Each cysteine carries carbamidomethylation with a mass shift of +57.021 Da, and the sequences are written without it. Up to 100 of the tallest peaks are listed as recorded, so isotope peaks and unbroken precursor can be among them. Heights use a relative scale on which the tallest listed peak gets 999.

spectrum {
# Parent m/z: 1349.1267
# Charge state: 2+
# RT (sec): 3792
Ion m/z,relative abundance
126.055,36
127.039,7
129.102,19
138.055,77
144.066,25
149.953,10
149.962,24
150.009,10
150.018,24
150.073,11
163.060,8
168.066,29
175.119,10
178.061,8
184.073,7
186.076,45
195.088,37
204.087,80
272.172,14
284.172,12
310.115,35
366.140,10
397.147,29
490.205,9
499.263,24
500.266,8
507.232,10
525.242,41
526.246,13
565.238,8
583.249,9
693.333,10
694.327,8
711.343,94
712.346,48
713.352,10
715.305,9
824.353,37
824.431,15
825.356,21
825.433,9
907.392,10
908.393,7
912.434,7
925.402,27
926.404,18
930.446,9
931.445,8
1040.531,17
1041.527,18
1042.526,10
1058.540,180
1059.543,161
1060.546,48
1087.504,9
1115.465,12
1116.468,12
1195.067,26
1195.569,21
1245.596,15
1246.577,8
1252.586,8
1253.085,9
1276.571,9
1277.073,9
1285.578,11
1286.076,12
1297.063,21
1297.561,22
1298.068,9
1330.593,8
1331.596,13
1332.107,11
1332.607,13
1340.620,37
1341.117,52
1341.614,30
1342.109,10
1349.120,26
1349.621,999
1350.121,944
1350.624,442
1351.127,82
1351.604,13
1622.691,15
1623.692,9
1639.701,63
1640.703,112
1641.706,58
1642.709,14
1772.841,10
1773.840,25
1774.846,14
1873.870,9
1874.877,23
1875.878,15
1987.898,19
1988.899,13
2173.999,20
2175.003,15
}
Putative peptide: GHDSKPSDTPGPNAYDPHLPDNTHK - 99%
Elemental formula: C115H169N35O41
Precursor mass error: +6.4 ppm
Bond coverage: 11 of 24
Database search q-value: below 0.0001
Assigned peaks: 129.102 y1-H2O, 195.088 b2, 284.172 y2, 310.115 b3, 397.147 b4, 499.263 y4, 500.266 y4 iso1, 507.232 b5-H2O, 525.242 b5, 526.246 b5 iso1, 565.238 int(PDNTH), 693.333 y6-H2O, 711.343 y6, 712.346 y6 iso1, 713.352 y6 iso2, 824.353 b8, 824.431 y7, 825.356 b8 iso1, 825.433 y7 iso1, 907.392 b9-H2O, 908.393 b9-H2O iso1, 925.402 b9, 926.404 b9 iso1, 1040.531 y9-H2O, 1041.527 y9-H2O iso1, 1042.526 y9-H2O iso2, 1058.540 y9, 1059.543 y9 iso1, 1060.546 y9 iso2, 1349.120 precursor 2+, 1639.701 b16, 1640.703 b16 iso1, 1641.706 b16 iso2, 1642.709 b16 iso3, 1772.841 y16, 1873.870 y17

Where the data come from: The sample is from Bombyx mori. The sample: extract: HILIC glycopeptide enrichment, trypsin in-solution digest. The digest was prepared with trypsin. Instrument used: Q Exactive HF. Fragmentation used: HCD.